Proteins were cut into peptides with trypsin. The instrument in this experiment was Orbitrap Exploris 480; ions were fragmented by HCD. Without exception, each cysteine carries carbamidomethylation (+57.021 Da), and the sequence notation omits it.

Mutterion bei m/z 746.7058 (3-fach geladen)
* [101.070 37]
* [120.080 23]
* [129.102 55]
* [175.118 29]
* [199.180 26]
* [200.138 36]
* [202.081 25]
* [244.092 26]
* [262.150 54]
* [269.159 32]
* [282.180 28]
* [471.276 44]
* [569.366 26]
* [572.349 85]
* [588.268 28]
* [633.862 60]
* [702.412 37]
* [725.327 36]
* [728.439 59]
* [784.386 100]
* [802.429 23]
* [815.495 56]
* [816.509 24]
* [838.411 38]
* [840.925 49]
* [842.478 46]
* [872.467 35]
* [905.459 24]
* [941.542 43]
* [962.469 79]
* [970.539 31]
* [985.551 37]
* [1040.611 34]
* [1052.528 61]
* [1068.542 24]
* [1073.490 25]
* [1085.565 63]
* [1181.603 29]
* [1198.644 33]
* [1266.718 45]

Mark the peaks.
| m/z | ion |
|---|---|
| 101.070 | imm. Q |
| 175.118 | y1 |
| 202.081 | b3 |
| 262.150 | y2 |
| 588.268 | y5 |
| 725.327 | y6 |
| 784.386 | y14(2+) |
| 838.411 | y7 |
| 840.925 | y15(2+) |
| 962.469 | y17(2+) |

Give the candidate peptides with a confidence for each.
GGSIDQISEAVETILHNPDSR
Confidence: very strong
Probable second peptide in the scan: ILKVDPFQVLDQNGVGQLVR [z=3] - b5 569.366, y5 572.349, y7 728.439, y8 842.478, b8 941.542, y9 970.539, b9 1040.611, y10 1085.565, y11 1198.644